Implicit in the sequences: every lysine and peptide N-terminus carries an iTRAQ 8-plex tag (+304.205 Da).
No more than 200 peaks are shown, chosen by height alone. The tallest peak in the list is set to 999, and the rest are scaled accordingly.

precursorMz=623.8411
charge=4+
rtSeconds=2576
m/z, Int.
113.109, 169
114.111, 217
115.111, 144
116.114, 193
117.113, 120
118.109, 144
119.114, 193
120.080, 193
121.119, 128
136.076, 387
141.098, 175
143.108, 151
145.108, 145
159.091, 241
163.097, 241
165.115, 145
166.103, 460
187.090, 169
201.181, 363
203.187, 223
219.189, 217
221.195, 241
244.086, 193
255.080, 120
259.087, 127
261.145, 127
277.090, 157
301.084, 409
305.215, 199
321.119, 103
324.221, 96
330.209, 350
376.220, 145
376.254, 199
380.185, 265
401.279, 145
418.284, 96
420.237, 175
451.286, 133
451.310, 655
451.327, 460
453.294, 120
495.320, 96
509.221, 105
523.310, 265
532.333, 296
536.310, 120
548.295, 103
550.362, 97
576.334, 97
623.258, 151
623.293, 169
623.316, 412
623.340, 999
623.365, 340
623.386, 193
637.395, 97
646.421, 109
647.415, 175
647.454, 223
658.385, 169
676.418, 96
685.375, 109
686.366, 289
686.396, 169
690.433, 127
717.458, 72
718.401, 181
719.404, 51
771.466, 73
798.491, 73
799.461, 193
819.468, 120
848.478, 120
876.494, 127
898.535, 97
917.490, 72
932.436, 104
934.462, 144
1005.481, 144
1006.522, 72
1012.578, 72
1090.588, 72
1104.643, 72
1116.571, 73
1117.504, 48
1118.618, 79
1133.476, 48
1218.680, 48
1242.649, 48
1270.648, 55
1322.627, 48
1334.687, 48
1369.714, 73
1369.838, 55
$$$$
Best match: AFYIVNEEVM[+15.9949]ESLPVK, probability 0.99
Modifications: oxidation on M10
Chemical formula: C100[13C]14H182N24[15N]2O33S
Monoisotopic mass: 2491.3494 Da
Matched intensity: 25%
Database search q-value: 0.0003
From protein: Uncharacterized protein (TEU_04695, A0A097QT85)
Taxon: Thermococcus eurythermalis
Neutral mass: 2491.335 Da
Peak assignments:
- y1, 451.310
- y3^2+, 324.221
- b1, 376.254
- b2, 523.310
- b3, 686.366
- b4, 799.461
- b5, 898.535
- b6, 1012.578
- b8, 1270.648
- b9, 1369.714
- y9-NH3, 1334.687
- a2, 495.320
- a3, 658.385
- a4, 771.466
- immonium Y, 136.076
- tag reporter, 113.109
- tag reporter, 114.111
- tag reporter, 115.111
- tag reporter, 116.114
- tag reporter, 117.113
- tag reporter, 118.109
- tag reporter, 119.114
- tag reporter, 121.119

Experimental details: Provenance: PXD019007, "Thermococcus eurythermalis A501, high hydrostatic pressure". The sample comes from Thermococcus eurythermalis. Quantitative proteomics of the hyperthermophilic, piezophilic archaeon Thermococcus eurythermalis A501 under extreme stresses, here high hydrostatic pressure. Cells grown at 40 MPa (at 85°C and 95°C) were compared with the optimal condition (85°C, pH 7, 2.3% NaCl, 10 MPa), using quadruplicate cultures and 8-plex iTRAQ labelling. The sample: strain: A501; material: cells; medium: Thermococcales rich medium; genome: CP008887-CP008888. Digestion protease: trypsin. Instrument: TripleTOF 5600.